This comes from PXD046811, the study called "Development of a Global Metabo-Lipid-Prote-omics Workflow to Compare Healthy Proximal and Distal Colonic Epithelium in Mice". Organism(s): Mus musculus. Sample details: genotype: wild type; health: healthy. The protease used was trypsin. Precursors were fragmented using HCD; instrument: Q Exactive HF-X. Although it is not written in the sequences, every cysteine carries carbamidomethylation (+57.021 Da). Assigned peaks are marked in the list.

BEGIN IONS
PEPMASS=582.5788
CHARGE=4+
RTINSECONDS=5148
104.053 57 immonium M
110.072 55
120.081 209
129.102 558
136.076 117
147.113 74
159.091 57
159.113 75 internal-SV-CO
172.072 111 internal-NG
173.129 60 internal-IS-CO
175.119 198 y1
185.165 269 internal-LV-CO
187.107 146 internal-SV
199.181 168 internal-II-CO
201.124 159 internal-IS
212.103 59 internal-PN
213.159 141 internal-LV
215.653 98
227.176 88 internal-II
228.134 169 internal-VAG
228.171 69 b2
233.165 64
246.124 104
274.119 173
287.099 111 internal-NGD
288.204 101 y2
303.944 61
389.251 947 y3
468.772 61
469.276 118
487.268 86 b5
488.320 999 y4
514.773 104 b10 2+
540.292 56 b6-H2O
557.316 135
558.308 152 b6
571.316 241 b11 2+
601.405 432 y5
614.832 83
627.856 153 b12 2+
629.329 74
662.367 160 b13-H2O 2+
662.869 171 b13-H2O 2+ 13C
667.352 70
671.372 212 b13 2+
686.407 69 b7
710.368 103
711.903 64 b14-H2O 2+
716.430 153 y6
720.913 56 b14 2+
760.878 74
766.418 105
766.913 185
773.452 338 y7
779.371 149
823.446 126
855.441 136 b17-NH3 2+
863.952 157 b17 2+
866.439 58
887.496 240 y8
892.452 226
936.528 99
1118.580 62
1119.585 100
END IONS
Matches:
* KVAGMAKPNMIISVNGDLVTIR | 99%
Molecular formula: C101H179N29O29S2 | Theoretical neutral mass: 2326.2865 Da | Error: -0.2 ppm | Cleavages seen: 16 of 21 | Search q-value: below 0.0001 | Protein: Fatty acid-binding protein, adipocyte (Fabp4, P04117) | Position in protein: 32-53 | Species: Mus musculus | Measured neutral mass: 2326.286 Da | Order taken from the database: K1-V2, A3-M5, P8-M10